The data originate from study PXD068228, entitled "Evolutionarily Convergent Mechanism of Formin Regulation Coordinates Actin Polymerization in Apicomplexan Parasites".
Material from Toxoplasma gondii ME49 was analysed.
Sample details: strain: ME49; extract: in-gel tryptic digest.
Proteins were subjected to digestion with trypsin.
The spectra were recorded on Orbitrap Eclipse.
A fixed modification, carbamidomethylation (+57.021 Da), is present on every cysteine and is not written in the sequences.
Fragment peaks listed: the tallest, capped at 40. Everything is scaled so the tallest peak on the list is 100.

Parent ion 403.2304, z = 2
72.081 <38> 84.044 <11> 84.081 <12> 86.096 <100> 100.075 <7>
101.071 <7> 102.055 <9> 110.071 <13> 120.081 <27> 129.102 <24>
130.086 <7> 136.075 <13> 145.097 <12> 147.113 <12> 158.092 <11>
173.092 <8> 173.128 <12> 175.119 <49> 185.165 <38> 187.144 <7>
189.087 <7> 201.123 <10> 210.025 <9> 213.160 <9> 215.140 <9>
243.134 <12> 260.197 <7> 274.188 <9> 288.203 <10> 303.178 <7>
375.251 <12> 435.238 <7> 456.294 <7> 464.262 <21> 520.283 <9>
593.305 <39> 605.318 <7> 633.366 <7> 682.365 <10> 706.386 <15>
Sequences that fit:
  VLEFAAR [0.98]
Intensity explained: 61%
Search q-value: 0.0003
Source protein: Transmembrane protein (TGME49_226690, S8G627)
Protein positions: 812-818
Peak annotations: 175.119 y1; 464.262 y4; 593.305 y5; 706.386 y6; 213.160 b2; 158.092 y1-NH3; 185.165 a2; 215.140 int. LE-CO; 243.134 int. LE; 72.081 Imm-V; 84.044 Imm-E-H2O; 86.096 Imm-L/I; 102.055 Imm-E; 120.081 Imm-F